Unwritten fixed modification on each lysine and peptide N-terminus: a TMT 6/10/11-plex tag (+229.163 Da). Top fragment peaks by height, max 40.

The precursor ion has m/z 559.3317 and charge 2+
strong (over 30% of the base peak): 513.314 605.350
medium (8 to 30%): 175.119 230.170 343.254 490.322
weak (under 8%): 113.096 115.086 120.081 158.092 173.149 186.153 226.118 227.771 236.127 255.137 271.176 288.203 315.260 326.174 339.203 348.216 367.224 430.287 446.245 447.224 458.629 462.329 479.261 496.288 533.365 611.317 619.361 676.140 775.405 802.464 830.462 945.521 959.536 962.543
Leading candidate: LFDPQLR
Estimated confidence: 95%
PTMs: only the fixed ones; Calculated mass: 1116.6494 Da; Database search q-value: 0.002; Precursor neutral mass: 1116.649 Da
Ion assignments: 120.081 -> F immonium, 158.092 -> y1-NH3, 175.119 -> y1, 226.118 -> internal-PQ, 230.170 -> intact tag, 271.176 -> y2-NH3, 288.203 -> y2, 315.260 -> a1, 339.203 -> internal-PQL, 343.254 -> b1, 462.329 -> a2, 490.322 -> b2, 496.288 -> y4-NH3, 513.314 -> y4, 605.350 -> b3, 611.317 -> y5-NH3, 775.405 -> y6, 802.464 -> a5, 830.462 -> b5

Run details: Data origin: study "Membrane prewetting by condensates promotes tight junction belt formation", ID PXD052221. Organism of origin: Canis lupus familiaris. Enzyme: trypsin. The instrument was Orbitrap Fusion Lumos.